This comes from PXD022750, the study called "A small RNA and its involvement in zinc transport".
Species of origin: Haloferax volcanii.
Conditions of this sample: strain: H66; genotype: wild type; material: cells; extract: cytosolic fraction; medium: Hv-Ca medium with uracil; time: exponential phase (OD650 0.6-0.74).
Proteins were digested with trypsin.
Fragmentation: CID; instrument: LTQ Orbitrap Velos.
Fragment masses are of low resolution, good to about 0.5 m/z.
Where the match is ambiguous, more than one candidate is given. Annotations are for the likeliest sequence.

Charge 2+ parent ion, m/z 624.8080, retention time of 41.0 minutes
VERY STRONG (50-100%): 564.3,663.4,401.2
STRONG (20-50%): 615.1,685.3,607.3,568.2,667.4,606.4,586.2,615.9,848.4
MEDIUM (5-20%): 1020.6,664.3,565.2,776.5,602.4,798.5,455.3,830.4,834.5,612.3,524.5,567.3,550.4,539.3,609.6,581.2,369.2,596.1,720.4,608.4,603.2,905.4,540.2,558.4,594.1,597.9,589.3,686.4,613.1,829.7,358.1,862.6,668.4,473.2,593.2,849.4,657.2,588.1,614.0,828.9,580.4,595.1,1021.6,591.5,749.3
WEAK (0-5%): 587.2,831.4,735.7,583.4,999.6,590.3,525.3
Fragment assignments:
| m/z | ion |
|---|---|
| 401.2 | y3 |
| 564.3 | y4 |
| 663.4 | y5 |
| 776.5 | y6 |
| 905.4 | y7 |
| 1020.6 | y8 |
| 473.2 | b4 |
| 586.2 | b5 |
| 685.3 | b6 |
| 848.4 | b7 |
| 455.3 | b4-H2O |
| 568.2 | b5-H2O |
| 667.4 | b6-H2O |
| 830.4 | b7-H2O |
| 565.2 | y4 M+1 |
| 587.2 | b5 M+1 |
| 664.3 | y5 M+1 |
| 668.4 | b6-H2O M+1 |
| 686.4 | b6 M+1 |
| 831.4 | b7-H2O M+1 |
| 849.4 | b7 M+1 |
| 1021.6 | y8 M+1 |
Candidates, best first:
* EVDEIVYPER (99%)
Modified residues: none | Theoretical neutral mass: 1247.6034 Da | Mass error: -1.5 ppm | Share of listed intensity explained: 56% | Backbone bonds with an ion: 6 of 9 | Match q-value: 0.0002 | Precursor neutral mass: 1247.601 Da